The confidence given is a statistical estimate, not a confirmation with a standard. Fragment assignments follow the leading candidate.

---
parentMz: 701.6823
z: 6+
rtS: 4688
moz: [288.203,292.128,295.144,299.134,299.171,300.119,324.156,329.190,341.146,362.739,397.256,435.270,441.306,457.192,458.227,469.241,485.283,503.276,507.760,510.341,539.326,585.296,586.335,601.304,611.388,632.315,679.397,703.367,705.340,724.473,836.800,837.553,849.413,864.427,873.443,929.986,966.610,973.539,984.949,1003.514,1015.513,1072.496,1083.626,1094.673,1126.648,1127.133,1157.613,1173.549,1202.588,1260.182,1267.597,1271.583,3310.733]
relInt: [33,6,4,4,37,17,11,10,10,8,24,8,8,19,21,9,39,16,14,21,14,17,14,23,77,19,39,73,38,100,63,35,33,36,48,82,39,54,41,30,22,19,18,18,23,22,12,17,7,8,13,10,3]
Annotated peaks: y3 (397.256); y4 (510.341); y5 (611.388); y6 (724.473); y6^2+ (362.739); y7 (837.553); y8 (966.610); y9 (1094.673); b10 (1173.549); b17^2+ (984.949); b22^2+ (1267.597); y9-17^2+ (539.326); internal-NPE (341.146); internal-IITL (441.306); internal-PTEE (457.192); internal-PENK (469.241)
Likeliest peptide: TSDNFHPVFQHLDSTQNPENKPTEEFAQEIITLIHK, 0.90
Modifications: none | Formula: C187H282N50O61 | Calculated monoisotopic mass: 4204.0502 Da | Protein's organism: Mus musculus | Neutral mass: 4204.050 Da | Residues whose order the peaks leave open: T1-Q10, H11-N17, P18-P22, T23-A27, I34-K36

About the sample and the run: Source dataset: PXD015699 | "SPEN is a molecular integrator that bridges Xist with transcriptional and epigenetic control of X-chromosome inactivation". Sample from Mus musculus. Recorded for this sample: material: nuclear extract; extract: GFP-trap immunoprecipitate. Proteolysis was carried out with trypsin. Fragmentation: HCD; instrument: Q Exactive HF-X.